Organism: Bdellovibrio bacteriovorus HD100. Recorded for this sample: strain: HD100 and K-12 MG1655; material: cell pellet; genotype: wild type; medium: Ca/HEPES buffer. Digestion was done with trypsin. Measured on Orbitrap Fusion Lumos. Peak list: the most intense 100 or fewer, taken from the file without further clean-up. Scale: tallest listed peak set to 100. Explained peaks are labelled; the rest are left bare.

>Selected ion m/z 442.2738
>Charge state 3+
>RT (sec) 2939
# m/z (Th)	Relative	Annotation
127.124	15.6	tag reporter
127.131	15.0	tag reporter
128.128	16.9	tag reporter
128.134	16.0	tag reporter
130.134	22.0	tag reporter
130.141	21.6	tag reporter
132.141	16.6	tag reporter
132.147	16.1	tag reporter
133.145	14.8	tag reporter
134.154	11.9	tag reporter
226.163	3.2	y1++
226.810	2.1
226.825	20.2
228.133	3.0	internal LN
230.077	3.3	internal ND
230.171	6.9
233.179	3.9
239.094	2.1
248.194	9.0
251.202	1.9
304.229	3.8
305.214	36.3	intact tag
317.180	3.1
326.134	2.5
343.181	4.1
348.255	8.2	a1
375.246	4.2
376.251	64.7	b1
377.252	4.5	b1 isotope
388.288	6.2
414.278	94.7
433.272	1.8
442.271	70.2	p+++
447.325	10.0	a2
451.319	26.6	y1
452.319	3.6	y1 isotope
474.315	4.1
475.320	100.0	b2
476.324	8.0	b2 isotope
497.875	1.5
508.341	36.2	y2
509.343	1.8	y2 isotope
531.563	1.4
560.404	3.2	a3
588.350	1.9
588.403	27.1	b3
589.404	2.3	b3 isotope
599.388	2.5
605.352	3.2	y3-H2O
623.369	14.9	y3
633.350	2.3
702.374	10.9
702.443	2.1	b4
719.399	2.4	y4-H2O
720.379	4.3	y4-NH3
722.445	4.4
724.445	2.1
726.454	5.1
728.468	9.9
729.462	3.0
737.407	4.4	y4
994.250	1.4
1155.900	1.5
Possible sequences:
* (tmtpro)-AVLNDGK(tmtpro) (0.99)
Calculated mass: 1323.8007 Da
Error: -0.9 ppm
Matched intensity: 74%
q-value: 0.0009
Protein match: Putative nitrogen-fixing protein NifU (NifU, Q6MRA2)
Residues: 26-32
Taxon: Bdellovibrio bacteriovorus
Precursor neutral mass: 1323.800 Da
Order taken from the database: none